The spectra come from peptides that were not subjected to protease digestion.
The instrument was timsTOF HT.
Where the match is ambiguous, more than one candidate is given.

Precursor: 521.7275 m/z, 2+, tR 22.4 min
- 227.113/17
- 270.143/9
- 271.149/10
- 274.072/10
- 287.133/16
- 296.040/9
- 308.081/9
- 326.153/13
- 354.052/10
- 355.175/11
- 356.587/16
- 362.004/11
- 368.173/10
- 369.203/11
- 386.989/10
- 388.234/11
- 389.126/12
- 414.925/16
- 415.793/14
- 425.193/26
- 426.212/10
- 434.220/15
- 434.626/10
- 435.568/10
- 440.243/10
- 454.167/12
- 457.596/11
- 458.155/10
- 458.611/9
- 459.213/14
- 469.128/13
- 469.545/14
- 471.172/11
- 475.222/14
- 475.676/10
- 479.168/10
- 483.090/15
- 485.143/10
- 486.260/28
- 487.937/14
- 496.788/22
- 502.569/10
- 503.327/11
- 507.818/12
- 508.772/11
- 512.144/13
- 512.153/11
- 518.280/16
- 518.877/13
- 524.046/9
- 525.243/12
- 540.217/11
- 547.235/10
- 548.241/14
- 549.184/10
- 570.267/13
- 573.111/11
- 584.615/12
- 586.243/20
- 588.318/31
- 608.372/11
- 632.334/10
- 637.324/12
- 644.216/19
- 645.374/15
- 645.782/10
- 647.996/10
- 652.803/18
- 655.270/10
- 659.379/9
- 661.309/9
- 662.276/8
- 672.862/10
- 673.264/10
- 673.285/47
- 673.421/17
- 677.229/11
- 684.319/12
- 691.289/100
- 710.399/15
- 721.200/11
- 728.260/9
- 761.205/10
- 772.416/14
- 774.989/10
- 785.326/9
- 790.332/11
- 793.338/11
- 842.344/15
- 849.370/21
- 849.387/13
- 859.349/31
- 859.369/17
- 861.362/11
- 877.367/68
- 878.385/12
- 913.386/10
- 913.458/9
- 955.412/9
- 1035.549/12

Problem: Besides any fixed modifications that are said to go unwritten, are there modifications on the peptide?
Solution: Nope.

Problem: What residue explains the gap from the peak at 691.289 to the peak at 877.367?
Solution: With a residue mass of 186.079, tryptophan (W) matches the gap of 186.078.

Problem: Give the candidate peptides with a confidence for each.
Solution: SKDSEGSWF [strong]

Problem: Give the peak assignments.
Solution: {"691.289": "b7", "877.367": "b8", "673.285": "b7-18", "859.349": "b8-18", "849.370": "a8", "586.243": "b6-18", "547.235": "b5", "955.412": "y8"}

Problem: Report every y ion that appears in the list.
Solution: y8.

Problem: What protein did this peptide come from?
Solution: Protein NipSnap homolog 1 (Nipsnap1, O55125), residues 36 to 44.